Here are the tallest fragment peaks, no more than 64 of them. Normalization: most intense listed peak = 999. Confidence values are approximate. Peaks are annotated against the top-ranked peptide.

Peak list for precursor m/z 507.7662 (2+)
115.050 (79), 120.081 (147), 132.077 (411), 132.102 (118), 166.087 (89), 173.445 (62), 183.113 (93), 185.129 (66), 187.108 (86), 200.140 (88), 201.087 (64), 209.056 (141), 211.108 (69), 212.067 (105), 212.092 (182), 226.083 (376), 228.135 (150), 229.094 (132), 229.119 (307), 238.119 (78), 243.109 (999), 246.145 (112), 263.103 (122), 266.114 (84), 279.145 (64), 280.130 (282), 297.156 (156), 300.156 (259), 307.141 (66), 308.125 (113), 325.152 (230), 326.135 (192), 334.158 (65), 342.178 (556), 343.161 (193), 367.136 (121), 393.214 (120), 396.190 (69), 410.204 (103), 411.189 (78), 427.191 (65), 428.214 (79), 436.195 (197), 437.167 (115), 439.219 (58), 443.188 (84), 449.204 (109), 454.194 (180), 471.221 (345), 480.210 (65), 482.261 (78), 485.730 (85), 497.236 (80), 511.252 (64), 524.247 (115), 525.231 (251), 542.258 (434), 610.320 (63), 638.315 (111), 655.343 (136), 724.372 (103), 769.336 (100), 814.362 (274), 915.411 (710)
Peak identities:
m/z 132.102: y1
m/z 185.129: int(AL)
m/z 201.087: int(EA)
m/z 226.083: b2-NH3
m/z 228.135: y2-H2O
m/z 229.094: int(NN)
m/z 229.119: y2-NH3
m/z 243.109: b2
m/z 246.145: y2
m/z 300.156: int(VEA)
m/z 325.152: b3-NH3
m/z 342.178: b3
m/z 343.161: y3-NH3
m/z 428.214: int(QVEA)
m/z 454.194: b4-NH3
m/z 471.221: b4
m/z 524.247: b5-H2O
m/z 525.231: b5-NH3
m/z 542.258: b5
m/z 638.315: b6-NH3
m/z 655.343: b6
Top candidate: NQVEALNNL
Confidence: very high, 99%
Alternative assignments: none found
Modifications: none; Molecular formula: C42H71N13O16; Mass error: +3.6 ppm; Matched intensity: 49%; Bond coverage: 7 of 8; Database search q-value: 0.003; Protein match: Dual E2 ubiquitin-conjugating enzyme/E3 ubiquitin-protein ligase BIRC6 (BIRC6, Q9NR09); Species: Homo sapiens; Precursor neutral mass: 1013.518 Da; Residues whose order the peaks leave open: N1-Q2

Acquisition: The sample was obtained from Homo sapiens. Cryomilled cells lysed in IGEPAL buffer; HLA-I complexes captured with W6/32 antibody, eluted with 10% acetic acid, RP-HPLC fractionated into 48 fractions concatenated to 10; nanoLC C18 Orbitrap Fusion DDA, HCD, no enzyme. The peptides were measured without protease digestion. Mass spectrometer used: Orbitrap Fusion.